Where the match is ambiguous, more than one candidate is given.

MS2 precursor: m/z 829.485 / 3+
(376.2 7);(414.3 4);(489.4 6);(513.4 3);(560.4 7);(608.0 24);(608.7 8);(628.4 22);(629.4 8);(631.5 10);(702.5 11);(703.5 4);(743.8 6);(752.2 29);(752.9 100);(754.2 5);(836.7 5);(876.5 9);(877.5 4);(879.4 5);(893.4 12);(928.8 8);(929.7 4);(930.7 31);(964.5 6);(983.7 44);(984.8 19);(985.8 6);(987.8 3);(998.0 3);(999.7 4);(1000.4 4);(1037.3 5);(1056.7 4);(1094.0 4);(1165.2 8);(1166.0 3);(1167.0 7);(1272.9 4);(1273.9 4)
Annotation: 376.2 (y1 +K[+229.1629]) | 489.4 (y2 +L) | 560.4 (y3 +A) | 631.5 (y4 +A) | 702.5 (y5 +A) | 983.7 (y8 +PAI) | 1272.9 (y11 +SSD) | 987.8 (y16(2+)) | 1037.3 (y17(2+) +V) | 1094.0 (y18(2+) +I) | 414.3 (b2 +[+229.1629]-AI) | 513.4 (b3 +V) | 628.4 (b4 +D) | 608.0 (b8(2+)) | 752.9 (b11(2+) +SSD) | 836.7 (b13(2+) +PA) | 928.8 (b15(2+) +IA) | 999.7 (b17(2+) +AA) | 893.4 (b14(2+) or y14-17(2+)) | 629.4 (b4 M+1) | 703.5 (y5 M+1) | 984.8 (y8 M+1) | 1273.9 (y11 M+1)
Possible sequences:
  [+229.1629]-AIVDGK[+229.1629]GDSSDPAIAAALK[+229.1629] (prob. 99%)
Modified residues: a TMT 6/10/11-plex tag on the N-terminus, a TMT 6/10/11-plex tag on K6 and a TMT 6/10/11-plex tag on K19 | Molecular formula: C101[13C]12H191N24[15N]3O34 | Monoisotopic mass: 2485.4360 Da | Explained intensity: 69% | Bonds covered: 12 of 18 | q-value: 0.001 | Order not fixed by the main ion series: G5-D8, S9-D11, P12-A13

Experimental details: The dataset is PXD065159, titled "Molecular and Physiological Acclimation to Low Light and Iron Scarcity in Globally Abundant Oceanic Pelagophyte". Organism: Pelagomonas calceolata. Conditions of this sample: strain: CCMP1756; material: cells; medium: Aquil synthetic seawater; mixed conditions: iron replete, deplete and resupply at high and low light, day and night, plus pooled reference; fraction: 10. Digestion enzyme: trypsin. MS instrument: LTQ Orbitrap Velos | fragmentation: CID. Low-resolution MS/MS; allow 0.5 m/z on fragment masses.